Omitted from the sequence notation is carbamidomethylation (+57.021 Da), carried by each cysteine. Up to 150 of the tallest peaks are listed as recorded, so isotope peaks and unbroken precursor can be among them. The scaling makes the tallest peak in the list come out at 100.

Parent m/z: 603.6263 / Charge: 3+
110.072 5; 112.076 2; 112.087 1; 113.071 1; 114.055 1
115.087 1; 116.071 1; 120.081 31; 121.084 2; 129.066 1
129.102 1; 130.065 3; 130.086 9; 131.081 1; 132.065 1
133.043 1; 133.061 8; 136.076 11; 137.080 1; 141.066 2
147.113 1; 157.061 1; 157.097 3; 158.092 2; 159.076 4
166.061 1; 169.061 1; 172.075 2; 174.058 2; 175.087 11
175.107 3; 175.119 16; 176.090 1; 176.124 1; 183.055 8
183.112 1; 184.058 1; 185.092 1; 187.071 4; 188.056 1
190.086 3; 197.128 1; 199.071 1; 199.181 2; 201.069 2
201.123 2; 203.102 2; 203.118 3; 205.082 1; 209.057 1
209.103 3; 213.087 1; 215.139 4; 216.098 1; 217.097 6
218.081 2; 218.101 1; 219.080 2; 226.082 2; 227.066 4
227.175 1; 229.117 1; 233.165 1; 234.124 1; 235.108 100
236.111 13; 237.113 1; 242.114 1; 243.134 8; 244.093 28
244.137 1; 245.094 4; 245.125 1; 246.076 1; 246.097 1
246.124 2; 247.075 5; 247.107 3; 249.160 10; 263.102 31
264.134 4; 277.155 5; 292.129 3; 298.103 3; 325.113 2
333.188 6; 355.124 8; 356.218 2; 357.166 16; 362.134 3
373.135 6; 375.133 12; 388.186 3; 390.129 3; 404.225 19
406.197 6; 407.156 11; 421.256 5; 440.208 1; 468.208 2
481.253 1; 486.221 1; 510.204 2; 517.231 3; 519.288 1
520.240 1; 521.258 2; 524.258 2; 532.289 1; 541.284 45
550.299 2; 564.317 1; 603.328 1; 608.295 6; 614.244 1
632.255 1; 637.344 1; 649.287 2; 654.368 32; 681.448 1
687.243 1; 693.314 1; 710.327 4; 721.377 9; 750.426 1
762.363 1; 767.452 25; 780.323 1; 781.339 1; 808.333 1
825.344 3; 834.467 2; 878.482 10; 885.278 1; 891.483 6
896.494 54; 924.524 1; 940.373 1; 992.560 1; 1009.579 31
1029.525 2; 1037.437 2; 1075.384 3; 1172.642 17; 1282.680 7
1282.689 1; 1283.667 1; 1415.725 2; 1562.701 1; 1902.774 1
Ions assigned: H immonium at 110.072 | R-NH3 immonium at 112.087 | F immonium at 120.081 | F immonium M+1 at 121.084 | internal AS-CO at 131.081 | Y immonium at 136.076 | Y immonium M+1 at 137.080 | internal AS-H2O at 141.066 | y1-NH3 at 158.092 | internal AS at 159.076 | y1 at 175.119 | y1 M+1 at 176.124 | internal II-CO at 199.181 | internal HA at 209.103 | internal IE-CO at 215.139 | internal DQ-CO at 216.098 | internal MD-CO at 219.080 | internal II at 227.175 | a2 at 235.108 | a2 M+1 at 236.111 | a2 M+2 at 237.113 | internal IE at 243.134 | internal DQ at 244.093 | internal IE M+1 at 244.137 | internal DQ M+1 at 245.094 | y2-NH3 at 245.125 | internal DQ M+2 at 246.097 | internal MD at 247.075 | internal YI-CO at 249.160 | b2 at 263.102 | internal QY-CO at 264.134 | internal YI at 277.155 | internal QY at 292.129 | y3 at 333.188 | internal IEI at 356.218 | internal MDQ at 375.133 | internal YIE-H2O at 388.186 | y4 at 404.225 | internal YIE at 406.197 | internal DQY at 407.156 | internal DQYI at 520.240 | y5-NH3 at 524.258 | y5 at 541.284 | y6-NH3 at 637.344 | y6 at 654.368 | y7-NH3 at 750.426 | y7 at 767.452 | y8-H2O at 878.482 | y8 at 896.494 | y9-NH3 at 992.560 | y9 at 1009.579 | y10 at 1172.642 | y11-H2O at 1282.689 | y11-NH3 at 1283.667 | y12 at 1415.725
Assignment: DFMDQYIEIIHAASR (secure)
Elemental formula: C80H121N21O25S
Calculated mass: 1807.8563 Da
Precursor error: +0.4 ppm
Bonds covered: 11 of 14
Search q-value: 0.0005
Stretches of unproven order: D1-F2, D4-Q5, A13-S14

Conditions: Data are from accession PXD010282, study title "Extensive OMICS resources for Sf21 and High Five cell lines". Organisms in this study: Spodoptera frugiperda and Trichoplusia ni. The sample: strain: Sf21; material: cells; extract: tryptic peptides, high pH reversed-phase prefractionated; method: MaxQuant Andromeda peak list, HCD FTMS. Proteins were subjected to digestion with trypsin. Where isotope peaks gave a fragment's charge, it was converted to its singly charged m/z.